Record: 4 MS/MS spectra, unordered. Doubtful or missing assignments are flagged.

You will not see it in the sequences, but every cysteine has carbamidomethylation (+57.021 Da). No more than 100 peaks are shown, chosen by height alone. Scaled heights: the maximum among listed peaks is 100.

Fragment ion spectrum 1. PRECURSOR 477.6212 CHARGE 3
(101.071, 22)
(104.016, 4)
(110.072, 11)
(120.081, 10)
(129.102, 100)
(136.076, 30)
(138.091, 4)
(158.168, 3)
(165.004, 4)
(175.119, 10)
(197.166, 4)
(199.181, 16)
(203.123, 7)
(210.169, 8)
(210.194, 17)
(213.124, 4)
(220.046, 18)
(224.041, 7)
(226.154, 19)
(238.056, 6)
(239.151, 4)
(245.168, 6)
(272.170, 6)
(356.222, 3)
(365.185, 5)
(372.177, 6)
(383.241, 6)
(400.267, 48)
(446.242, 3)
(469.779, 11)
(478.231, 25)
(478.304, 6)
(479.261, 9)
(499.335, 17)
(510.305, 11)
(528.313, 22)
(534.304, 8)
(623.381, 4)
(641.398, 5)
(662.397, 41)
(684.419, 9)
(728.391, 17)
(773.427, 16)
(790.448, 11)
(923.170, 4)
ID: KQGITIQYVPRK
Conf.: highly likely
What each peak is:
| m/z | ion |
|---|---|
| 101.071 | immonium Q |
| 120.081 | b2-18^2 |
| 129.102 | y1-18 |
| 136.076 | immonium Y |
| 239.151 | b2-18 |
| 383.241 | y3-17 |
| 400.267 | y3 |
| 499.335 | y4 |
| 510.305 | b5-18 |
| 528.313 | b5 |
| 623.381 | b6-18 |
| 641.398 | b6 |
| 662.397 | y5 |
| 773.427 | y6-17 |
| 790.448 | y6 |

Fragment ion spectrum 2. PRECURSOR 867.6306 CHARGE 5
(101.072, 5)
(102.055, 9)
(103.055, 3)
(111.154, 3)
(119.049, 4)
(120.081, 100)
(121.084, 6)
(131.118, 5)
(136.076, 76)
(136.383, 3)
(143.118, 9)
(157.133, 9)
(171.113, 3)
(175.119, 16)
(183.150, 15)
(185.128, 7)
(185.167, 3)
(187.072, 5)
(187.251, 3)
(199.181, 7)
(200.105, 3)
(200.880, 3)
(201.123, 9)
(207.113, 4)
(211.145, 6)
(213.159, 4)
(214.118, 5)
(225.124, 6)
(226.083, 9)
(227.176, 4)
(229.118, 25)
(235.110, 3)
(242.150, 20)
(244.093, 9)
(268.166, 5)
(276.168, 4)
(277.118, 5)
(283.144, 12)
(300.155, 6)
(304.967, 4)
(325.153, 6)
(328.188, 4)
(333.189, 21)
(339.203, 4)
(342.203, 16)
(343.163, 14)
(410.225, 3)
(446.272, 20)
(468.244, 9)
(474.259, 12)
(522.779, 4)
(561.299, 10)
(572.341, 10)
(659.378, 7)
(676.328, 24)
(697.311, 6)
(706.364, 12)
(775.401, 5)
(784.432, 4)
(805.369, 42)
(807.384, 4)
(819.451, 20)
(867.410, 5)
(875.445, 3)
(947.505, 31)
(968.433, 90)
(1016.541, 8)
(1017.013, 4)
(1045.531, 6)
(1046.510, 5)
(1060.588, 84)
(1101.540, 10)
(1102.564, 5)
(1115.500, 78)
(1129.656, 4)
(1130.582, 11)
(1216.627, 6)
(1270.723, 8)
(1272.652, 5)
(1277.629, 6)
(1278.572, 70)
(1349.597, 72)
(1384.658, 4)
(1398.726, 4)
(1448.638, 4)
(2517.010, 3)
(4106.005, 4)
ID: LQANAHAIQLPIGAEDNFEGIIDLVENVAYFYEDDLGTR
Conf.: almost certain
What each peak is:
| m/z | ion |
|---|---|
| 101.072 | immonium Q |
| 102.055 | immonium E |
| 120.081 | immonium F |
| 121.084 | immonium F+i |
| 136.076 | immonium Y |
| 143.118 | int IG-28 |
| 157.133 | int AI-28 |
| 171.113 | int IG |
| 175.119 | y1 |
| 183.150 | int LP-28 |
| 185.128 | int AI |
| 185.167 | int LV-28 |
| 187.072 | int EG |
| 199.181 | int II-28 |
| 200.105 | int QA |
| 201.123 | int ID-28 |
| 207.113 | int AY-28 |
| 211.145 | int LP |
| 213.159 | int LV |
| 214.118 | int NV |
| 225.124 | b2-17 |
| 226.083 | int EN-18 |
| 227.176 | int II |
| 229.118 | int ID |
| 235.110 | int AY |
| 242.150 | b2 |
| 244.093 | int EN |
| 268.166 | int PIG |
| 276.168 | y2 |
| 277.118 | int FE |
| 300.155 | int EGI |
| 325.153 | int VEN-18 |
| 328.188 | int DLV |
| 333.189 | y3 |
| 339.203 | int QLP |
| 342.203 | int IID |
| 343.163 | int VEN |
| 410.225 | b8^2 |
| 446.272 | y4 |
| 468.244 | int PIGAE |
| 474.259 | b9^2 |
| 561.299 | y5 |
| 676.328 | y6 |
| 706.364 | b7 |
| 805.369 | y7 |
| 819.451 | b8 |
| 947.505 | b9 |
| 968.433 | y8 |
| 1017.013 | b19^2 |
| 1045.531 | b20^2 |
| 1060.588 | b10 |
| 1115.500 | y9 |
| 1270.723 | b12 |
| 1272.652 | b24^2 |
| 1278.572 | y10 |
| 1349.597 | y11 |

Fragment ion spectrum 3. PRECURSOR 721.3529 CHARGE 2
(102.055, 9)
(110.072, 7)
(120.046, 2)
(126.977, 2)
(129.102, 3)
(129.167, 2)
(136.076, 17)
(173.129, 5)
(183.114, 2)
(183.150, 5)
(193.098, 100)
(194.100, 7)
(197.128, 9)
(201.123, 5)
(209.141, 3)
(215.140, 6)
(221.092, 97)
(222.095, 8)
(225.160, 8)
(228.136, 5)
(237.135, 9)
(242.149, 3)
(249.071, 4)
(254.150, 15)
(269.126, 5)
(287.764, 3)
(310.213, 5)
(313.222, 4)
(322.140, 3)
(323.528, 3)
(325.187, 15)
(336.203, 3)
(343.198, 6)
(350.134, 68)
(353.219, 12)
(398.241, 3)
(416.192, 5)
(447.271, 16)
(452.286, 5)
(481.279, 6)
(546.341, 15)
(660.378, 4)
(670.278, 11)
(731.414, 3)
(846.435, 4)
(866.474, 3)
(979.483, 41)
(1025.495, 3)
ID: none found

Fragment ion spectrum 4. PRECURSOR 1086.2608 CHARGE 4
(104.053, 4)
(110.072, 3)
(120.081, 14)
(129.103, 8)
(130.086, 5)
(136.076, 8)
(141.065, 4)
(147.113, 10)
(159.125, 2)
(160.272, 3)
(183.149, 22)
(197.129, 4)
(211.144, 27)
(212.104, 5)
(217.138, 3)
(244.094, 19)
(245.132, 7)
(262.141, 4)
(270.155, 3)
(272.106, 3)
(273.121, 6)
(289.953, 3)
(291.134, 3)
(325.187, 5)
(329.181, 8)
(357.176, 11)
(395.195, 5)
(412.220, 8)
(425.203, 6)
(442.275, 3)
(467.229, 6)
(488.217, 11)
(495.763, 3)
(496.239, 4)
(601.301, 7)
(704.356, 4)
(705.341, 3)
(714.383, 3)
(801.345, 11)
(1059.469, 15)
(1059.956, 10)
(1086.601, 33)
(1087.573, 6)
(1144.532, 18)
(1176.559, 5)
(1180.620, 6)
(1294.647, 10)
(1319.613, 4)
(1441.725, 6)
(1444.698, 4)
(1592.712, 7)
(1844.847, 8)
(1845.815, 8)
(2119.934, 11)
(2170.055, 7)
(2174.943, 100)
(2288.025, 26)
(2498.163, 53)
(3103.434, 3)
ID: AGDLMIITDHINFMGTNPLIGPNEADFGARFPDMSSAYDK
Conf.: highly likely
What each peak is:
| m/z | ion |
|---|---|
| 104.053 | immonium M |
| 110.072 | immonium H |
| 120.081 | immonium F |
| 129.103 | y1-18 |
| 130.086 | y1-17 |
| 136.076 | immonium Y |
| 147.113 | y1 |
| 183.149 | int PL-28 |
| 211.144 | int PL |
| 212.104 | int NP |
| 217.138 | int LM-28 |
| 244.094 | b3 |
| 245.132 | int LM |
| 262.141 | y2 |
| 273.121 | int GTN |
| 325.187 | int NPL |
| 329.181 | a4 |
| 357.176 | b4 |
| 425.203 | y3 |
| 488.217 | b5 |
| 496.239 | y4 |
| 601.301 | b6 |
| 714.383 | b7 |
| 801.345 | y7 |
| 1059.469 | y19^2 |
| 1294.647 | b12 |
| 1441.725 | b13 |
| 1844.847 | b17 |
| 2174.943 | y20 |
| 2288.025 | y21 |
| 2498.163 | y23 |

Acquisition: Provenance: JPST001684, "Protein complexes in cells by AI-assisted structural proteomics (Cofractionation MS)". The origin of the sample is Bacillus subtilis subsp. subtilis str. 168. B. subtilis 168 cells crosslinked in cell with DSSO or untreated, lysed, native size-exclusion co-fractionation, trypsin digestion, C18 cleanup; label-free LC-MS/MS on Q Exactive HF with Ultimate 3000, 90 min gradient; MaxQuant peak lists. enzyme=trypsin.